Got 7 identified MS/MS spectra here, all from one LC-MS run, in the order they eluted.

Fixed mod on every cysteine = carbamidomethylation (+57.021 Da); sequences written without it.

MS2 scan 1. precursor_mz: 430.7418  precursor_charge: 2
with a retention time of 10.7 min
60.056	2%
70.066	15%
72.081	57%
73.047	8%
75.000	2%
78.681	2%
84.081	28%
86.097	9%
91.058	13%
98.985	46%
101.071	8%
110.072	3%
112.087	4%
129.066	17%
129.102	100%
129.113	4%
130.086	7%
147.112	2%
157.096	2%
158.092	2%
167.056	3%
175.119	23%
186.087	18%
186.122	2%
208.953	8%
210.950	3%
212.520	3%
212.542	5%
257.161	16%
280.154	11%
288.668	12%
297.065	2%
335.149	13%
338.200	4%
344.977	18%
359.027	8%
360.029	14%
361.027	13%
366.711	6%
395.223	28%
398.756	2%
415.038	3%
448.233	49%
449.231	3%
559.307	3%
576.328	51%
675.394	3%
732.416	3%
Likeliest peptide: AGGVKLCR
Confidence in the match: almost certain
Elemental formula: C35H65N13O10S | Explained intensity: 69% | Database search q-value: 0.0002 | Protein: Succinate--CoA ligase [ADP-forming] subunit beta (sucC, A0A1I7NRW1) | Protein positions: 56-63 | Precursor neutral mass: 859.469 Da
Peak assignments:
60.056	2% "none"
70.066	15% "none"
72.081	57% "V immonium"
73.047	8% "none"
75.000	2% "none"
78.681	2% "none"
84.081	28% "K-NH3 immonium"
86.097	9% "L/I immonium"
91.058	13% "none"
98.985	46% "none"
101.071	8% "a2"
110.072	3% "none"
112.087	4% "R-NH3 immonium"
129.066	17% "b2"
129.102	100% "int. GV-CO"
129.113	4% "R immonium"
130.086	7% "none"
147.112	2% "none"
157.096	2% "int. GV"
158.092	2% "a3"
167.056	3% "none"
175.119	23% "y1"
186.087	18% "b3"
186.122	2% "none"
208.953	8% "none"
210.950	3% "none"
212.520	3% "none"
212.542	5% "none"
257.161	16% "none"
280.154	11% "y4-NH3^2"
288.668	12% "y4^2"
297.065	2% "none"
335.149	13% "y2"
338.200	4% "y5^2"
344.977	18% "none"
359.027	8% "none"
360.029	14% "none"
361.027	13% "none"
366.711	6% "y6^2"
395.223	28% "y7^2"
398.756	2% "none"
415.038	3% "none"
448.233	49% "y3"
449.231	3% "none"
559.307	3% "y4-NH3"
576.328	51% "y4"
675.394	3% "y5"
732.416	3% "y6"

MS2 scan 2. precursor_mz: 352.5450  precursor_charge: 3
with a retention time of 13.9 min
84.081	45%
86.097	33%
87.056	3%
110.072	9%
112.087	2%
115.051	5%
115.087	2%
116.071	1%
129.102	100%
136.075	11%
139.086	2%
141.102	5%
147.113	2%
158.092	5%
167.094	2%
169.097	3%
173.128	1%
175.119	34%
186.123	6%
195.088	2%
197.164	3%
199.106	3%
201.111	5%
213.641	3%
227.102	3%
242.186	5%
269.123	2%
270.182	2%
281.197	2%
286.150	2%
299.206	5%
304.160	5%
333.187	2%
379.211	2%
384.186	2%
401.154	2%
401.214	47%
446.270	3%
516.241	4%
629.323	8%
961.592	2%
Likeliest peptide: GKLKLDPER
Confidence in the match: almost certain
Elemental formula: C46H82N14O14 | Explained intensity: 59% | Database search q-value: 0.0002 | Precursor neutral mass: 1054.613 Da
Peak assignments:
84.081	45% "K-NH3 immonium"
86.097	33% "L/I immonium"
87.056	3% "none"
110.072	9% "none"
112.087	2% "R-NH3 immonium"
115.051	5% "none"
115.087	2% "none"
116.071	1% "none"
129.102	100% "none"
136.075	11% "none"
139.086	2% "none"
141.102	5% "b3-H2O^2"
147.113	2% "none"
158.092	5% "y1-NH3"
167.094	2% "none"
169.097	3% "b2-NH3"
173.128	1% "none"
175.119	34% "y1"
186.123	6% "b2"
195.088	2% "none"
197.164	3% "none"
199.106	3% "int. PE-CO"
201.111	5% "y3^2"
213.641	3% "none"
227.102	3% "int. PE"
242.186	5% "int. KL"
269.123	2% "none"
270.182	2% "none"
281.197	2% "b3-H2O"
286.150	2% "y2-H2O"
299.206	5% "b3"
304.160	5% "y2"
333.187	2% "none"
379.211	2% "y6^2"
384.186	2% "y3-NH3"
401.154	2% "none"
401.214	47% "y3"
446.270	3% "none"
516.241	4% "y4"
629.323	8% "y5"
961.592	2% "none"

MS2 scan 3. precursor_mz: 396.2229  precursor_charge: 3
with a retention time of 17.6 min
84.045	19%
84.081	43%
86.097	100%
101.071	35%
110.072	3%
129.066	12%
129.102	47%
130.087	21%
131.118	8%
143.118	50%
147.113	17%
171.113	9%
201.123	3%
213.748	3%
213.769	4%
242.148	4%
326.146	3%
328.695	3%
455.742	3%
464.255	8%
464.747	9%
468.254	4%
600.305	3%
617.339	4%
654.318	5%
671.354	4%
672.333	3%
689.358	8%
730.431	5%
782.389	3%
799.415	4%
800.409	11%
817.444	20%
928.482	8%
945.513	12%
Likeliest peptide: AGLQSLREGQK
Confidence in the match: almost certain
Elemental formula: C49H87N17O17 | Explained intensity: 86% | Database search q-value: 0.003 | Protein: Cold-shock DNA-binding protein family (SAMN04488557_2673, A0A1I7NPY7) | Protein positions: 37-47 | Precursor neutral mass: 1185.647 Da
Peak assignments:
84.045	19% "E-H2O immonium"
84.081	43% "K-NH3 immonium"
86.097	100% "L/I immonium"
101.071	35% "a2"
110.072	3% "none"
129.066	12% "b2"
129.102	47% "y1-H2O"
130.087	21% "y1-NH3"
131.118	8% "none"
143.118	50% "int. GL-CO"
147.113	17% "y1"
171.113	9% "int. GL"
201.123	3% "int. SL"
213.748	3% "none"
213.769	4% "none"
242.148	4% "b3"
326.146	3% "none"
328.695	3% "none"
455.742	3% "none"
464.255	8% "y8-H2O^2"
464.747	9% "y8-NH3^2"
468.254	4% "none"
600.305	3% "y5-NH3"
617.339	4% "y5"
654.318	5% "none"
671.354	4% "none"
672.333	3% "none"
689.358	8% "none"
730.431	5% "y6"
782.389	3% "none"
799.415	4% "none"
800.409	11% "none"
817.444	20% "y7"
928.482	8% "y8-NH3"
945.513	12% "y8"

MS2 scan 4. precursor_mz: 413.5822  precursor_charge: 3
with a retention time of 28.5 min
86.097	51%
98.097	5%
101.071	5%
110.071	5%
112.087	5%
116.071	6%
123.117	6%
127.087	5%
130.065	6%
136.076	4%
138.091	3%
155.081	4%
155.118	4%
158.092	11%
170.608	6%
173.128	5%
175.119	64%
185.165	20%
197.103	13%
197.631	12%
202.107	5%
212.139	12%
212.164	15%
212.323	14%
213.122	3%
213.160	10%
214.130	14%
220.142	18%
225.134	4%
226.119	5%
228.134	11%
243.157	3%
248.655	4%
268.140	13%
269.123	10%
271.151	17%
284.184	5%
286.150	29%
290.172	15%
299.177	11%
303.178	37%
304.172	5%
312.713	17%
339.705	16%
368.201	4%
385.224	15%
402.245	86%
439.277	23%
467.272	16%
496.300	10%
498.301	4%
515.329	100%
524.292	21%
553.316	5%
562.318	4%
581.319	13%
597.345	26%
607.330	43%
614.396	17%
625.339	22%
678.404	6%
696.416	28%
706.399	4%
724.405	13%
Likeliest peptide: GRGPVGTVLVQR
Confidence in the match: almost certain
Elemental formula: C53H95N19O15 | Explained intensity: 73% | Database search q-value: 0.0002 | Precursor neutral mass: 1237.725 Da
Peak assignments:
86.097	51% "L/I immonium"
98.097	5% "none"
101.071	5% "Q immonium"
110.071	5% "none"
112.087	5% "R-NH3 immonium"
116.071	6% "none"
123.117	6% "none"
127.087	5% "int. GP-CO"
130.065	6% "none"
136.076	4% "none"
138.091	3% "none"
155.081	4% "int. GP"
155.118	4% "none"
158.092	11% "y1-NH3"
170.608	6% "none"
173.128	5% "none"
175.119	64% "y1"
185.165	20% "int. VL-CO"
197.103	13% "b2-NH3"
197.631	12% "none"
202.107	5% "none"
212.139	12% "none"
212.164	15% "none"
212.323	14% "none"
213.122	3% "none"
213.160	10% "int. VL"
214.130	14% "b2"
220.142	18% "none"
225.134	4% "b5-H2O^2"
226.119	5% "none"
228.134	11% "int. VQ"
243.157	3% "a3"
248.655	4% "none"
268.140	13% "none"
269.123	10% "none"
271.151	17% "b3"
284.184	5% "none"
286.150	29% "y2-NH3"
290.172	15% "none"
299.177	11% "none"
303.178	37% "y2"
304.172	5% "b7-H2O^2"
312.713	17% "none"
339.705	16% "none"
368.201	4% "b4"
385.224	15% "none"
402.245	86% "y3"
439.277	23% "a5"
467.272	16% "b5"
496.300	10% "a6"
498.301	4% "y4-NH3"
515.329	100% "y4"
524.292	21% "b6"
553.316	5% "none"
562.318	4% "none"
581.319	13% "none"
597.345	26% "a7"
607.330	43% "b7-H2O"
614.396	17% "y5"
625.339	22% "b7"
678.404	6% "none"
696.416	28% "a8"
706.399	4% "b8-H2O"
724.405	13% "b8"

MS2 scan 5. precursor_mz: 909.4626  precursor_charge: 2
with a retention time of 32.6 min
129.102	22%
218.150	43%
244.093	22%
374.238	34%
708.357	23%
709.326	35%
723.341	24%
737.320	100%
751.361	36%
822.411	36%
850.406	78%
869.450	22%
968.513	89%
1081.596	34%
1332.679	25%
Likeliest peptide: AGDELGGHIVSGHVDGVAK
Confidence in the match: highly likely
Elemental formula: C77H124N24O27 | Explained intensity: 92% | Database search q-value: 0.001 | Protein: Riboflavin synthase (SAMN04488557_1925, A0A1I7NF82) | Protein positions: 89-107 | Precursor neutral mass: 1816.911 Da
Peak assignments:
129.102	22% "y1-H2O"
218.150	43% "y2"
244.093	22% "b3"
374.238	34% "y4"
708.357	23% "y7-NH3"
709.326	35% "a8"
723.341	24% "none"
737.320	100% "b8"
751.361	36% "b16^2"
822.411	36% "a9"
850.406	78% "b9"
869.450	22% "y9"
968.513	89% "y10"
1081.596	34% "y11"
1332.679	25% "none"

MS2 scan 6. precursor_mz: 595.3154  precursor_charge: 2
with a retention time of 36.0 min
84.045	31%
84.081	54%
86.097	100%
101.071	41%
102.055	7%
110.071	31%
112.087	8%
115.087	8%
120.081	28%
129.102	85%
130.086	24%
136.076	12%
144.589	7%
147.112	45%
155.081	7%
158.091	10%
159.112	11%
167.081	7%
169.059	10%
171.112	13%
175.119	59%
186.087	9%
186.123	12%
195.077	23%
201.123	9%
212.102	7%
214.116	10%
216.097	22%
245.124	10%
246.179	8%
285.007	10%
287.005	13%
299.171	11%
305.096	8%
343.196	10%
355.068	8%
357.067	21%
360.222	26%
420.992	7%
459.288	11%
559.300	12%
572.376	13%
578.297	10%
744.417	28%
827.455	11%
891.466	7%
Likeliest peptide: LGQM[Oxidation]GDIVNVK
Confidence in the match: almost certain
Elemental formula: C50H88N14O17S | Explained intensity: 57% | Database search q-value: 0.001 | Precursor neutral mass: 1188.616 Da
Peak assignments:
84.045	31% "Q-NH3 immonium"
84.081	54% "K-NH3 immonium"
86.097	100% "L/I immonium"
101.071	41% "Q immonium"
102.055	7% "none"
110.071	31% "none"
112.087	8% "none"
115.087	8% "none"
120.081	28% "none"
129.102	85% "y1-H2O"
130.086	24% "y1-NH3"
136.076	12% "none"
144.589	7% "none"
147.112	45% "y1"
155.081	7% "none"
158.091	10% "none"
159.112	11% "none"
167.081	7% "none"
169.059	10% "none"
171.112	13% "b2"
175.119	59% "none"
186.087	9% "none"
186.123	12% "none"
195.077	23% "none"
201.123	9% "none"
212.102	7% "none"
214.116	10% "none"
216.097	22% "none"
245.124	10% "none"
246.179	8% "y2"
285.007	10% "none"
287.005	13% "none"
299.171	11% "b3"
305.096	8% "none"
343.196	10% "y3-NH3"
355.068	8% "none"
357.067	21% "none"
360.222	26% "y3"
420.992	7% "none"
459.288	11% "y4"
559.300	12% "none"
572.376	13% "y5"
578.297	10% "none"
744.417	28% "y7"
827.455	11% "y8-CH4SO"
891.466	7% "y8"

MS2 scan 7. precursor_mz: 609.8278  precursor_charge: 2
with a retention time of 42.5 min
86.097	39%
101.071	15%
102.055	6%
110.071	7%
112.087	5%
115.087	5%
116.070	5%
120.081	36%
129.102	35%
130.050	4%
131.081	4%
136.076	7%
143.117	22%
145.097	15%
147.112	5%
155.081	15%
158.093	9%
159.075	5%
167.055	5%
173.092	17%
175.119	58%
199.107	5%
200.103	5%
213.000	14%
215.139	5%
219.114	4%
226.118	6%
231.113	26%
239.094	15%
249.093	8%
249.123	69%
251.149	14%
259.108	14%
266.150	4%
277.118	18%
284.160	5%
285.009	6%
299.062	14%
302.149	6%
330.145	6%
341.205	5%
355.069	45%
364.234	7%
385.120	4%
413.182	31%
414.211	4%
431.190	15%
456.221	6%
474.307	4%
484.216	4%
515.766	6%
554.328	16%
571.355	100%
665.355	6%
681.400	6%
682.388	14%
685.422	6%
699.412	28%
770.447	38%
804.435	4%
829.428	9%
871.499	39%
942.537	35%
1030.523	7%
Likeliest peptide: EFATAQPSVIR
Confidence in the match: almost certain
Elemental formula: C54H87N15O17 | Explained intensity: 65% | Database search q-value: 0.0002 | Protein: Molybdopterin dinucleotide-binding region (HYPDE_31478, N0BCX9) | Protein positions: 287-297 | Precursor neutral mass: 1217.641 Da
Peak assignments:
86.097	39% "L/I immonium"
101.071	15% "Q immonium"
102.055	6% "a1"
110.071	7% "none"
112.087	5% "R-NH3 immonium"
115.087	5% "none"
116.070	5% "none"
120.081	36% "F immonium"
129.102	35% "none"
130.050	4% "none"
131.081	4% "none"
136.076	7% "none"
143.117	22% "none"
145.097	15% "int. AT-CO"
147.112	5% "none"
155.081	15% "int. AT-H2O"
158.093	9% "y1-NH3"
159.075	5% "none"
167.055	5% "none"
173.092	17% "int. AT"
175.119	58% "y1"
199.107	5% "none"
200.103	5% "int. AQ"
213.000	14% "none"
215.139	5% "none"
219.114	4% "int. FA"
226.118	6% "int. QP"
231.113	26% "none"
239.094	15% "none"
249.093	8% "none"
249.123	69% "a2"
251.149	14% "none"
259.108	14% "b2-H2O"
266.150	4% "int. PSV-H2O"
277.118	18% "b2"
284.160	5% "int. PSV"
285.009	6% "none"
299.062	14% "none"
302.149	6% "none"
330.145	6% "b3-H2O"
341.205	5% "y6-H2O^2"
355.069	45% "none"
364.234	7% "none"
385.120	4% "none"
413.182	31% "none"
414.211	4% "none"
431.190	15% "b4-H2O"
456.221	6% "none"
474.307	4% "y4"
484.216	4% "none"
515.766	6% "none"
554.328	16% "y5-NH3"
571.355	100% "y5"
665.355	6% "none"
681.400	6% "y6-H2O"
682.388	14% "y6-NH3"
685.422	6% "none"
699.412	28% "y6"
770.447	38% "y7"
804.435	4% "none"
829.428	9% "none"
871.499	39% "y8"
942.537	35% "y9"
1030.523	7% "none"

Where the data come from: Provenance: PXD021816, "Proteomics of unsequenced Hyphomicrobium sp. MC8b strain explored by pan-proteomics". The biological material was derived from Hyphomicrobium sp. MC8b. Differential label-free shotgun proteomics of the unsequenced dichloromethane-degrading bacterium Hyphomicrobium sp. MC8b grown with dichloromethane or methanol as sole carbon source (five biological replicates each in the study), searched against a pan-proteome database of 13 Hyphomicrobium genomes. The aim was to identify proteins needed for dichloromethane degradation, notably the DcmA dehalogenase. The sample: strain: MC8b; material: cells; medium: mineral minimal medium; time: exponential phase; genome: PRJEB40967. The proteins were cleaved with trypsin. Run on Q Exactive HF.